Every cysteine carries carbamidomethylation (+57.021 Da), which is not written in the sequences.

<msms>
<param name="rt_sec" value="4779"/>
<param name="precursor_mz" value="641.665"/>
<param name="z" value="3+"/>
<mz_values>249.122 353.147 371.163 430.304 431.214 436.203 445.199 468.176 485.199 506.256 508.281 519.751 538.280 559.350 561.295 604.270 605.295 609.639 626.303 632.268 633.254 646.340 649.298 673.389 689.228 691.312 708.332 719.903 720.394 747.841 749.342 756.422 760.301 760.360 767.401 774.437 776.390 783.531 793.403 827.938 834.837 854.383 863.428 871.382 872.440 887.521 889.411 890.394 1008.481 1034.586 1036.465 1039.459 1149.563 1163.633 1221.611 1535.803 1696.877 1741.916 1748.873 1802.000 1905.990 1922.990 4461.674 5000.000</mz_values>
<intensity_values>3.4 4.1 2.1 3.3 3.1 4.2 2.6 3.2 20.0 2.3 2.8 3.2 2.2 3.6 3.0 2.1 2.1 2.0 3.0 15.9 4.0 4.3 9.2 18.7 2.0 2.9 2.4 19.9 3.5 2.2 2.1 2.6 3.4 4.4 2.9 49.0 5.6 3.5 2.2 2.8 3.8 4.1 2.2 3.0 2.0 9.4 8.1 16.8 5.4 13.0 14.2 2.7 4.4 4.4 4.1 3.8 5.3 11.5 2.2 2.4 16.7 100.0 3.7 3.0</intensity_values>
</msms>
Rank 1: [Gln->pyro-Glu]-QASTDFKQFITNELGLK
Probability: 99%
Calculated monoisotopic mass: 1921.9785 Da | Bonds covered: 8 of 16 | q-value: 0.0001 | Measured neutral mass: 1921.973 Da | Order not fixed by the main ion series: Q1-T4, D5-F6, K7-Q8, L14-K17
Annotation: 353.147 = b4-H2O, 371.163 = b4, 430.304 = y4, 436.203 = b8-H2O++, 445.199 = b8++, 468.176 = b5-H2O, 559.350 = y5, 633.254 = b6, 673.389 = y6, 756.422 = y7-H2O, 774.437 = y7, 871.382 = b8-H2O, 887.521 = y8, 889.411 = b8, 1008.481 = a9, 1034.586 = y9, 1036.465 = b9, 1149.563 = b10, 1535.803 = y13-NH3, 1922.990 = parent

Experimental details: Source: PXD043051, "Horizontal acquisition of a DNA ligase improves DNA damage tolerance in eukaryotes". Origin (species): Adineta vaga. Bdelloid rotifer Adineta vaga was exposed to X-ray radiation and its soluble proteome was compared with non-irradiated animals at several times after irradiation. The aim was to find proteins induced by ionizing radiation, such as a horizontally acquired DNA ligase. Sample details: material: whole animal soluble protein extract. Peptides were generated by digestion with trypsin. Instrument = timsTOF Pro.